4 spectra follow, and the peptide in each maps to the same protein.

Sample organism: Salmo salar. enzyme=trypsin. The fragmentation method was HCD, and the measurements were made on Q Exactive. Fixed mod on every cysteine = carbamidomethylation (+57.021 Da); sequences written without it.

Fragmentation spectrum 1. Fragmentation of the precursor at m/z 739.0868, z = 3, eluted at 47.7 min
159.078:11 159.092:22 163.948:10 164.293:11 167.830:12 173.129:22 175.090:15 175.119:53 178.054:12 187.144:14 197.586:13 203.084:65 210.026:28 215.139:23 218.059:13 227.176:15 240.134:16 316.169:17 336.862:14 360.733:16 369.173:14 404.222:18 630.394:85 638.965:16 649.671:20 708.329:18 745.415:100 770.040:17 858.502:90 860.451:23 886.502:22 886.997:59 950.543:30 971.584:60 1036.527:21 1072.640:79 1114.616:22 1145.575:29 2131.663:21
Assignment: MAIKGLGTNEKTLIDILTQR
P(correct): 0.99
Assignments:
175.119  y1
404.222  y3
630.394  y5
745.415  y6
858.502  y7
971.584  y8
1072.640  y9
886.502  y16^2
950.543  y17^2
203.084  b2
316.169  b3
175.090  a2
159.078  int(GT)
187.144  int(TL-CO)
215.139  int(TL)
227.176  int(LI)

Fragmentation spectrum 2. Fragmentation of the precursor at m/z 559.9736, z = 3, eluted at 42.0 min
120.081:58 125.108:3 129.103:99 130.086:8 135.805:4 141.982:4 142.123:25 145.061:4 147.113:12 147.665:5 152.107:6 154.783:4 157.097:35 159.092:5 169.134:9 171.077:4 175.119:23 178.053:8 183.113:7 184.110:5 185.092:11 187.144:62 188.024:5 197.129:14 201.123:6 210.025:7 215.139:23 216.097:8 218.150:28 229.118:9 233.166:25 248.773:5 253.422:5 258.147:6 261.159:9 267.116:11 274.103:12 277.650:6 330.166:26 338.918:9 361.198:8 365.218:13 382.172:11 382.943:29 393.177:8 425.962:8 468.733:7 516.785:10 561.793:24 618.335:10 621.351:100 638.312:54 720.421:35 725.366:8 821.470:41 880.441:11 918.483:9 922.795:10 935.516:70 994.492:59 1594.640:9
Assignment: LTLDLKNEISGEFAK
P(correct): 0.99
Assignments:
147.113  y1
218.150  y2
365.218  y3
183.113  y3^2
638.312  y6
880.441  y8
994.492  y9
561.793  y10^2
618.335  y11^2
215.139  b2
129.103  y1-H2O
130.086  y1-NH3
201.123  y2-NH3
197.129  b2-H2O
187.144  a2
258.147  int(ISG)
274.103  int(SGE)
330.166  int(TLD)
120.081  imm F

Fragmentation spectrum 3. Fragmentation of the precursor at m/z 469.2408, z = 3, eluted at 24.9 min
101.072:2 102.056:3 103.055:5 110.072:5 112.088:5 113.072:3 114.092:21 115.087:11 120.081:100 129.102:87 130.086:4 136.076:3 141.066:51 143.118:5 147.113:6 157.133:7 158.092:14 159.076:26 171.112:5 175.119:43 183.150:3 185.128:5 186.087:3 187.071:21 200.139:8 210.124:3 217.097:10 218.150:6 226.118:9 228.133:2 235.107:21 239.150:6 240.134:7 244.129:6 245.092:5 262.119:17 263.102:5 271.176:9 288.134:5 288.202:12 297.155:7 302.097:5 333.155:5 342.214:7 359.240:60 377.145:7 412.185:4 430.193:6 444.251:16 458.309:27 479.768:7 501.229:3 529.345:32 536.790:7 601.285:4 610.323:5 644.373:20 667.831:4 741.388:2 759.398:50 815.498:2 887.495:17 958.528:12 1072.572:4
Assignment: ADFNAKDDAVALR
P(correct): 0.99
Assignments:
175.119  y1
288.202  y2
359.240  y3
458.309  y4
529.345  y5
644.373  y6
759.398  y7
887.495  y8
444.251  y8^2
958.528  y9
479.768  y9^2
1072.572  y10
536.790  y10^2
610.323  y11^2
667.831  y12^2
187.071  b2
158.092  y1-NH3
271.176  y2-NH3
342.214  y3-NH3
741.388  y7-H2O
159.076  a2
143.118  int(AV-CO)
157.133  int(AL-CO)
171.112  int(AV)
185.128  int(AL)
186.087  int(NA)
200.139  int(AK)
235.107  int(DF-CO)
244.129  int(KD)
262.119  int(FN)
263.102  int(DF)
302.097  int(DDA)
333.155  int(FNA)
377.145  int(DFN)
430.193  int(AKDD)
112.088  imm R-NH3
120.081  imm F

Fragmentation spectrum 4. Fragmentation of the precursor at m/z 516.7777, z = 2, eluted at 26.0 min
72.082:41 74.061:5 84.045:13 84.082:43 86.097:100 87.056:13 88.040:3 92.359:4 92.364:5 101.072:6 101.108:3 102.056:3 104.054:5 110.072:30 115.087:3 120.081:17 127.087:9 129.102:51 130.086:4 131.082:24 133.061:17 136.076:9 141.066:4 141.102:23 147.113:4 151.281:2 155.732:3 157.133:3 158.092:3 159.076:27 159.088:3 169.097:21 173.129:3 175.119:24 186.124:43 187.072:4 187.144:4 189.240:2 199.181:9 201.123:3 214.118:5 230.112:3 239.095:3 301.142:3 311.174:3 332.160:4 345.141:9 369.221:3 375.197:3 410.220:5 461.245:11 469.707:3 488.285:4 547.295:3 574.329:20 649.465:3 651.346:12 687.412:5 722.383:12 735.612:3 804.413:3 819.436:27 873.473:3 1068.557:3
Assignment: NVPAYLAER
P(correct): 0.99
Assignments:
175.119  y1
375.197  y3
488.285  y4
651.346  y5
722.383  y6
819.436  y7
410.220  y7^2
214.118  b2
311.174  b3
158.092  y1-NH3
87.056  a1
186.124  a2
141.102  int(PA-CO)
169.097  int(PA)
332.160  int(PAY)
72.082  imm V
84.045  imm E-H2O
86.097  imm L/I
102.056  imm E
136.076  imm Y

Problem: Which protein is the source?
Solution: Annexin (LOC106570892, A0A1S3M7G8).

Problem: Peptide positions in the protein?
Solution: ADFNAKDDAVALR (16-28), MAIKGLGTNEKTLIDILTQR (29-48), LTLDLKNEISGEFAK (141-155), NVPAYLAER (250-258).

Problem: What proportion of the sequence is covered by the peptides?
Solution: 18% of the protein: 57 of 324 residues.